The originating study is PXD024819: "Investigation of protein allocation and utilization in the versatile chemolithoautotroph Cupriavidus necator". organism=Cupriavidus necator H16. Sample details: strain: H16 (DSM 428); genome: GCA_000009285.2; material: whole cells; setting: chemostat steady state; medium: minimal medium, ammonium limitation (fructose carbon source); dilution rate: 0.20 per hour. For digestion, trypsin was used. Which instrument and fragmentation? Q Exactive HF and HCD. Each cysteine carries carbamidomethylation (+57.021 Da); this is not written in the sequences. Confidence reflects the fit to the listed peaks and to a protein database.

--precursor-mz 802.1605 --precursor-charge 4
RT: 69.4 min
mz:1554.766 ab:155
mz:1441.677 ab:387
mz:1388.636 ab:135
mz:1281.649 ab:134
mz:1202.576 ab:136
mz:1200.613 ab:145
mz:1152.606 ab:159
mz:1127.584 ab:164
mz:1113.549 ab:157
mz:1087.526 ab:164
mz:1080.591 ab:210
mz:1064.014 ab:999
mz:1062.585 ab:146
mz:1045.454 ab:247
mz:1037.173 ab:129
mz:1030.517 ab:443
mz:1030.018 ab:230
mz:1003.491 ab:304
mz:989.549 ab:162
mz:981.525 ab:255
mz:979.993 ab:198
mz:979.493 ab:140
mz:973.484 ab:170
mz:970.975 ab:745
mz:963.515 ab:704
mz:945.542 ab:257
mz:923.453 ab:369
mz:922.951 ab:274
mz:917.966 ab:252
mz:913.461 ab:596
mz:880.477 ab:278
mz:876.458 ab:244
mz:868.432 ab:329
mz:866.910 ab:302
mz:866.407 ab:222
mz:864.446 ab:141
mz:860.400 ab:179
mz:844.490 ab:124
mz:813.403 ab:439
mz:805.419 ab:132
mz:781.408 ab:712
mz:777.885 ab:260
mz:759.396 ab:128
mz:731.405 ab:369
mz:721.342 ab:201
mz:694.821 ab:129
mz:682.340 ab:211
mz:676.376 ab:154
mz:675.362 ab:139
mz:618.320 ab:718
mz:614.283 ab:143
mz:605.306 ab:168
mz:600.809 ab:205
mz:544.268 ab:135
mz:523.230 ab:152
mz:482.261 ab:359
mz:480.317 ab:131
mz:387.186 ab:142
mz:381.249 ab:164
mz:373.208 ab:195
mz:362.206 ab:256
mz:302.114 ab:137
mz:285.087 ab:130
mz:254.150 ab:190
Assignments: 618.320 = y7; 731.405 = y8; 945.542 = y10; 362.206 = y4; 600.809 = b10++; 860.400 = b7; 973.484 = b8; 1087.526 = b9; 1200.613 = b10; 864.446 = y17-H2O++; 544.268 = b9++; 759.396 = y15-NH3++; 844.490 = y9
Sequence: NREQNFALNLLM(+15.99)NPDIDFVTLLGQAGTGK - fairly high, 90%
Elemental formula: C140H225N39O45S | Calculated mass: 3204.6237 Da | Explained intensity: 18% | Source protein: PhoH family protein (H16_A2270, Q0K9F4) | Protein positions: 358-386